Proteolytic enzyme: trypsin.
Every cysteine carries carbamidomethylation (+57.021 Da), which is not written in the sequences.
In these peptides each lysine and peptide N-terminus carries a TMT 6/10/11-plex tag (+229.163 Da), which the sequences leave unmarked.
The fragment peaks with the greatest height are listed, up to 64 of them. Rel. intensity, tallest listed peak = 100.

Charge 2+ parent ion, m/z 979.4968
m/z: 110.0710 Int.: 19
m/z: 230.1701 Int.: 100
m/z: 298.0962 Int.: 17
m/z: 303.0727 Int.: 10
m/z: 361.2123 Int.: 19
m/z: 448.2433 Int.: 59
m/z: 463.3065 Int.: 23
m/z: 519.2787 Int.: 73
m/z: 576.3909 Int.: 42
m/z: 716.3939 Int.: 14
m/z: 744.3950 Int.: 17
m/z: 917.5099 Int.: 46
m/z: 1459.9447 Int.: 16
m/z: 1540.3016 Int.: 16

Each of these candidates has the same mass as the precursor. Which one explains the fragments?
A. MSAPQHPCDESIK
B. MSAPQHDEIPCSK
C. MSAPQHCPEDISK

C. b and y ions that find a matching peak: 5 for A, 5 for B and 7 for C.

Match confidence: 99%
Peak identities:
110.0710	immonium H
230.1701	intact tag
298.0962	HC internal
361.2123	b1
448.2433	b2
463.3065	y2
519.2787	b3
576.3909	y3
716.3939	a5
744.3950	b5
917.5099	y6